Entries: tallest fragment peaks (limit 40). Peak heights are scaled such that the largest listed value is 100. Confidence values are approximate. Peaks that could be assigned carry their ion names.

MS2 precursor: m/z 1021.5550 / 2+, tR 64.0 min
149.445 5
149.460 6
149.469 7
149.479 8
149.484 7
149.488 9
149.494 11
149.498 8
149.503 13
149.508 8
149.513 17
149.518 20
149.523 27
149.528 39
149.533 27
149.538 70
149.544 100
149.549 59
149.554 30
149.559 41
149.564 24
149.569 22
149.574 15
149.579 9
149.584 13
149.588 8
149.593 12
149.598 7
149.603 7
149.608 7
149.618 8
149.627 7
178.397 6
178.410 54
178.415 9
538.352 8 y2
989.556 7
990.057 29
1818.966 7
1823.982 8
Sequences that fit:
#1 [+304.2071]-SRYDSIDSYLSK[+304.2071] | 0.45
#2 something else | 0.55

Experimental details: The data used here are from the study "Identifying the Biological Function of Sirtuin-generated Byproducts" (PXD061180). The sample analysed here came from Homo sapiens. The sample: strain: HCT116; material: cell lysate; extract: soluble fraction after 48-58 °C heat gradient; multiplexed treatments: water control, O-acetyl-ADP-ribose, ADP-ribose, nicotinamide, NAD, AMP (1 mM each). Digestion: trypsin. The instrument in this experiment was Orbitrap Fusion Lumos; ions were fragmented by HCD.